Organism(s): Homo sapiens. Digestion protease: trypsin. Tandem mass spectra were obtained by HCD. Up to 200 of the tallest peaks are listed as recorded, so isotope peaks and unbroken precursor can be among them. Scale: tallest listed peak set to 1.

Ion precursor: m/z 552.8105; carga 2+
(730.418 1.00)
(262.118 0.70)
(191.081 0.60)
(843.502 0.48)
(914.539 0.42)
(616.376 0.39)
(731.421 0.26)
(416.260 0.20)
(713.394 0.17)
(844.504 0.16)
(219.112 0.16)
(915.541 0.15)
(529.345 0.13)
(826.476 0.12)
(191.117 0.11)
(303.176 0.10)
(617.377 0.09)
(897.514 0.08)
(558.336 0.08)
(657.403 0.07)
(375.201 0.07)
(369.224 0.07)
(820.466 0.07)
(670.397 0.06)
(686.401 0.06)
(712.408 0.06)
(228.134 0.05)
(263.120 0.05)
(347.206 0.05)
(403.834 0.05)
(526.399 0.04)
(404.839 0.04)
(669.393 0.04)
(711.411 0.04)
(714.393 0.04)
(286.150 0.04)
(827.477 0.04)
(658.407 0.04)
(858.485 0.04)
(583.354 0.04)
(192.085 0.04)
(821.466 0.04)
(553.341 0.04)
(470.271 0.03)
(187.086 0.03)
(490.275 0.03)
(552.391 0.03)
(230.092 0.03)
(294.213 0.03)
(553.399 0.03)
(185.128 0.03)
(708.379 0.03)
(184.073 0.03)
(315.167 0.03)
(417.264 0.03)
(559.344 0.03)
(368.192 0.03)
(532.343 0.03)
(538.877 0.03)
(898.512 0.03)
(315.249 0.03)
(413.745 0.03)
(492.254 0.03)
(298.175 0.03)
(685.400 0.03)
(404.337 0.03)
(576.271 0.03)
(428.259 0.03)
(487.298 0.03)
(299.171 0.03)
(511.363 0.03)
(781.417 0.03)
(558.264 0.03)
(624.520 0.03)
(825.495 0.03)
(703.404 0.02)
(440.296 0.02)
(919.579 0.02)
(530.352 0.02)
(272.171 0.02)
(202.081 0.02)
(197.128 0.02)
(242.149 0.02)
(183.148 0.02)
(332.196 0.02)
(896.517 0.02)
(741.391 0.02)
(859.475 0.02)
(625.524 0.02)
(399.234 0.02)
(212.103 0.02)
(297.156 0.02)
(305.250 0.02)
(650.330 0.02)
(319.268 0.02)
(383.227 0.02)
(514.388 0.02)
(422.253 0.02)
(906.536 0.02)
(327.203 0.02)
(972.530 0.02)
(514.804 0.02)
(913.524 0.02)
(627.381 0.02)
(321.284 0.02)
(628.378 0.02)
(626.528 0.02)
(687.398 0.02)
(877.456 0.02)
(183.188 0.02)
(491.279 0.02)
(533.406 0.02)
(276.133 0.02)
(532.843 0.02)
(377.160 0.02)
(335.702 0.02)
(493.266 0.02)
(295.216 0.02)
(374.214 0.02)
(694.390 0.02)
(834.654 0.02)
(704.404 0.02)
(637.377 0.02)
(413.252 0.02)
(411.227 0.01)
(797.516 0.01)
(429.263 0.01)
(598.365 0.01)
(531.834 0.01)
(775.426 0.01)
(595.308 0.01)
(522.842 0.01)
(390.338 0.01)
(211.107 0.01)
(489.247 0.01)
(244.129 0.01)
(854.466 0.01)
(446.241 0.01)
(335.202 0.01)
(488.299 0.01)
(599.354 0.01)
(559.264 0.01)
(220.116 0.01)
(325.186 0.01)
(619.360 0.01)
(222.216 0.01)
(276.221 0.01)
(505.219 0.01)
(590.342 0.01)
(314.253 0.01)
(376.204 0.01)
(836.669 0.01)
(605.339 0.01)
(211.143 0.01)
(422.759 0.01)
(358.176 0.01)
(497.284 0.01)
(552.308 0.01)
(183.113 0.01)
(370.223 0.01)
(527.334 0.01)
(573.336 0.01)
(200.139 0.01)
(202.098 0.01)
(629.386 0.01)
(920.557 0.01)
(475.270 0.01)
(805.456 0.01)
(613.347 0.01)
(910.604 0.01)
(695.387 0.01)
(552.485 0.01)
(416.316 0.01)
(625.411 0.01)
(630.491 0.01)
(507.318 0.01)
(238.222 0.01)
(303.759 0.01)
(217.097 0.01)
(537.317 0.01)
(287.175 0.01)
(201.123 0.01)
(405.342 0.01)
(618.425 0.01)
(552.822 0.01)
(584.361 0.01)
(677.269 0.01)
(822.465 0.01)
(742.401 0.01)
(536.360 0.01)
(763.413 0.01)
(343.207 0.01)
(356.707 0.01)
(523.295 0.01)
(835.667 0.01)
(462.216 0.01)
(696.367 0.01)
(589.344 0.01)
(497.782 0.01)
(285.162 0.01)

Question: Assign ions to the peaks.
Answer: 303.176 [y2] | 416.260 [y3] | 529.345 [y4] | 616.376 [y5] | 730.418 [y6] | 843.502 [y7] | 422.253 [y7(2+)] | 914.539 [y8] | 191.081 [b1] | 262.118 [b2] | 375.201 [b3] | 489.247 [b4] | 576.271 [b5] | 286.150 [y2-17] | 399.234 [y3-17] | 598.365 [y5-18] | 599.354 [y5-17] | 712.408 [y6-18] | 713.394 [y6-17] | 356.707 [y6-18(2+)] | 825.495 [y7-18] | 826.476 [y7-17] | 413.252 [y7-18(2+)] | 413.745 [y7-17(2+)] | 897.514 [y8-17] | 558.264 [b5-18] | 347.206 [a3] | 183.113 [SL-18 internal] | 184.073 [NS-18 internal] | 185.128 [AL internal] | 200.139 [LN-28 internal] | 201.123 [SL internal] | 202.081 [NS internal] | 228.134 [LN internal] | 242.149 [LQ internal] | 297.156 [LNS-18 internal] | 299.171 [ALN internal] | 315.167 [LNS internal] | 192.085 [b1+i] | 263.120 [b2+i] | 376.204 [b3+i] | 417.264 [y3+i] | 530.352 [y4+i] | 559.264 [b5-18+i] | 617.377 [y5+i] | 714.393 [y6-17+i] | 731.421 [y6+i] | 827.477 [y7-17+i] | 844.504 [y7+i] | 898.512 [y8-17+i] | 915.541 [y8+i]

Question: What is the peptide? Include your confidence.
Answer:
#1 (+43.01)-FALNSLLQR	0.99

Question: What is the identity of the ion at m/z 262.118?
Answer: Peak at m/z 262.118, assigned b2: the first 2 residues (FA), charge 1+.

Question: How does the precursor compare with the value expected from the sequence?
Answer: Computed m/z 552.8116, giving -2.1 ppm error.

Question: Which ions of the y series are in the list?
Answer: y2, y3, y4, y5, y6, y7 and y8.